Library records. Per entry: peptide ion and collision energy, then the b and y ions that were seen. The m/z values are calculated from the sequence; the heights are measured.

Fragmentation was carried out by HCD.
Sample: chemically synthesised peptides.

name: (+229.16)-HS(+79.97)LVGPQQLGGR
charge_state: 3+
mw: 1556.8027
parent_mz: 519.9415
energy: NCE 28
mz_array: [175.119, 184.118, 232.140, 267.617, 289.162, 324.159, 329.685, 367.229, 373.694, 378.212, 402.204, 402.246, 406.722, 450.731, 456.257, 514.760, 530.305, 534.227, 578.789, 647.312, 658.363, 746.380, 755.416, 803.401, 812.437, 911.506, 1028.513]
intensity_array: [70, 10, 60, 80, 649, 180, 40, 120, 110, 999, 100, 599, 779, 30, 110, 130, 819, 120, 110, 50, 310, 450, 390, 210, 739, 50, 20]
label: ["y1", "b1++", "y2", "b2++", "y3", "b3++", "y6++", "b1", "b4++", "y7++", "b5++", "y4", "y8++", "b6++", "y9++", "b7++", "y5", "b2", "b8++", "b3", "y6", "b4", "y7", "b5", "y8", "y9", "b7"]

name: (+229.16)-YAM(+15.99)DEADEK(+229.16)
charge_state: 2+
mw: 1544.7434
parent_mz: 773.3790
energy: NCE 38
mz_array: [376.276, 393.234, 464.271, 505.318, 611.306, 620.345, 691.382, 726.333, 820.425, 855.376, 935.452, 1041.440, 1153.524]
intensity_array: [490, 549, 440, 999, 30, 180, 240, 110, 390, 40, 200, 60, 40]
label: ["y1", "b1", "b2", "y2", "b3", "y3", "y4", "b4", "y5", "b5", "y6", "b7", "y8"]

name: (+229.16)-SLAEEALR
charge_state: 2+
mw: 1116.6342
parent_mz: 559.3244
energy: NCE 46
mz_array: [175.119, 288.203, 317.202, 359.240, 430.286, 488.283, 501.323, 617.325, 630.366, 688.362, 759.409, 801.446, 830.446]
intensity_array: [999, 80, 350, 220, 320, 160, 450, 40, 629, 80, 519, 60, 130]
label: ["y1", "y2", "b1", "y3", "b2", "y4", "b3", "y5", "b4", "y6", "b5", "y7", "b6"]